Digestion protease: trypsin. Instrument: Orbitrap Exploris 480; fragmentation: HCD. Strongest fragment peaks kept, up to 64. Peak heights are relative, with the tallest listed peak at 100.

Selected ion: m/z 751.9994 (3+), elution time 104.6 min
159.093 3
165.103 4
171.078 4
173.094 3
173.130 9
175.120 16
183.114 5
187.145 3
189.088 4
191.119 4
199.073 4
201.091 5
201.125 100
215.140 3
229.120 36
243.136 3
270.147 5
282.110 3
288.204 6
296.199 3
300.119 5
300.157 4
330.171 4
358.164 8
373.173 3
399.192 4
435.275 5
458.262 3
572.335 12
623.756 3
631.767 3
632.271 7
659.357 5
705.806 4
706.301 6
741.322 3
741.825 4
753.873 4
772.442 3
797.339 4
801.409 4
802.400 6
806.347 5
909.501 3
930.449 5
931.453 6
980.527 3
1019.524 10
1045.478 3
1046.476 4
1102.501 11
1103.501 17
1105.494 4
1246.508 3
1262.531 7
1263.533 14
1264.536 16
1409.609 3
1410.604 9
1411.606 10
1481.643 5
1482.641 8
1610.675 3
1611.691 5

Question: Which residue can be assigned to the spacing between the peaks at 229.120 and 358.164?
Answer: Spacing 129.044 -> glutamate (E), residue mass 129.043.

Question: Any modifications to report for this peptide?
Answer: Yes, this peptide carries carbamidomethylation on C10.

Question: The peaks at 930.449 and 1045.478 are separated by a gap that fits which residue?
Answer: The observed gap, 115.029, agrees with the residue mass of aspartate (D), 115.027.

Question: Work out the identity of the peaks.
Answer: int. ST-H2O 171.08, y1 175.12, int. ST 189.09, a2 201.13, int. LE-CO 215.14, b2 229.12, int. LE 243.14, y2 288.20, int. VEA 300.16, a3 330.17, b3 358.16, y3 435.28, y4 572.34, y10++ 631.77, y6 801.41, y7 930.45, y7 M+1 931.45, y8 1045.48, y8 M+1 1046.48, y9 1102.50, y10 1262.53, y11 1409.61

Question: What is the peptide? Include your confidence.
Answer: DLESTVEAFC(+57.02)GDENDHFLR
Reliability: 0.99
Runners-up: none

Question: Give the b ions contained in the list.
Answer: b2 and b3.

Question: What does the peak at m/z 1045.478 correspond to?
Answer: m/z 1045.478, ion y8, the last 8 residues (DENDHFLR), charge 1+.

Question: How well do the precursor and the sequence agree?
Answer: We calculate m/z 751.9954, so the error is +5.3 ppm.